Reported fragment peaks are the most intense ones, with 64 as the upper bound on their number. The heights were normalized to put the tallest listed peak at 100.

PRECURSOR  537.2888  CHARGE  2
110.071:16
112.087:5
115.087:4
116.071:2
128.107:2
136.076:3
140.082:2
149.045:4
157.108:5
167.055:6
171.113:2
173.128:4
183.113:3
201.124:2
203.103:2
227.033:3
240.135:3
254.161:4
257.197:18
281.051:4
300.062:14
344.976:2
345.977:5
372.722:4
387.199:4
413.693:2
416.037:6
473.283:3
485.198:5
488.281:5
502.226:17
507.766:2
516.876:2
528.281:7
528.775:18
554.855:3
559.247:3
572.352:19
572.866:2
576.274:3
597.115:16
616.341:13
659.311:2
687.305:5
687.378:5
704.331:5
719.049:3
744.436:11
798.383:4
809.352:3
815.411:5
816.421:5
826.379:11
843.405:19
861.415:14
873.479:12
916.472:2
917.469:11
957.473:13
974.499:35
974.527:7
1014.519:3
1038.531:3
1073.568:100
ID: RTEDGQRIV, 0.99
Calculated monoisotopic mass: 1072.5625 Da | Precursor mass error: +0.5 ppm | Bond coverage: 7 of 8 | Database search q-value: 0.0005 | Protein match: Protein strawberry notch homolog 1 (SBNO1, A3KN83) | Location: 1338-1346 | Taxon: Homo sapiens | Measured neutral mass: 1072.563 Da | Order not shown by the fragments: I8-V9
Explained peaks: 112.09: imm. R-NH3, 387.20: b3, 413.69: b7-NH3++, 485.20: b4-NH3, 502.23: b4, 528.28: prec-H2O++, 528.78: prec-NH3++, 559.25: b5, 572.35: y5, 659.31: a6, 687.31: b6, 687.38: y6, 815.41: a7, 816.42: y7, 826.38: b7-NH3, 843.41: b7, 917.47: y8, 1073.57: prec

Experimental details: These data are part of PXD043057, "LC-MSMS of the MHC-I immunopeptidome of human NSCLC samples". organism=Homo sapiens. Sample conditions: material: lung tumor tissue; clinical group: non-small cell lung carcinoma; extract: MHC class I immunoprecipitation (W6/32), eluted peptides. A protease was not used on the sample before the peptides were measured. Acquisition was done on orbitrap.